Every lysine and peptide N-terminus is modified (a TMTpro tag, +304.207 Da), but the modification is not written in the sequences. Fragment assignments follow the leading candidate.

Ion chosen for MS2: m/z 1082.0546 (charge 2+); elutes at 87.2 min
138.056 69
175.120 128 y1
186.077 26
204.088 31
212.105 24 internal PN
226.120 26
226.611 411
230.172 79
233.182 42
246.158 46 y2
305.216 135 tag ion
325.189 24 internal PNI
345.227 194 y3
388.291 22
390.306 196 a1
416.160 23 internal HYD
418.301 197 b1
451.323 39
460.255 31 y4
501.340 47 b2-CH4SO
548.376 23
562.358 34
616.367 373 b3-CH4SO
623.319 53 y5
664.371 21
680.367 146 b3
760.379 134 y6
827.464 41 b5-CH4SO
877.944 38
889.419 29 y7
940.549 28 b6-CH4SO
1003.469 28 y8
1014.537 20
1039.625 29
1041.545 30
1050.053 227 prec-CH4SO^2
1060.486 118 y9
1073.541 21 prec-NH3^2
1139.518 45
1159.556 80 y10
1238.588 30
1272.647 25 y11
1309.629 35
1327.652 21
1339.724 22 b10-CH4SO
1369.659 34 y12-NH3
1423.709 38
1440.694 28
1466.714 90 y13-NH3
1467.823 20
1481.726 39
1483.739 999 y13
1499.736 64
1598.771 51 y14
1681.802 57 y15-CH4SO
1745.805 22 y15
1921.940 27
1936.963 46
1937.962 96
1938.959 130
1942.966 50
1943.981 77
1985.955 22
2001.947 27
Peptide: IM[Oxidation]DPNIVGNEHYDVAR - confident
Modified residues: oxidation on M2
Elemental formula: C87[13C]7H148N24[15N]2O30S
Calculated monoisotopic mass: 2162.0751 Da
Share of listed intensity explained: 68%
Source protein: ATP synthase F(1) complex catalytic subunit beta, mitochondrial (Atp5f1b, P56480)
Precursor neutral mass: 2162.095 Da
Order taken from the database: P4-N5

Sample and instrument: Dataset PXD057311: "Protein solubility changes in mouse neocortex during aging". Sample: Mus musculus. Sample conditions: run type: fraction series; material: neocortex; fraction: basic pH fraction 64. Peptides were produced with trypsin as the protease. Spectra were recorded on Orbitrap Exploris 480 using HCD fragmentation.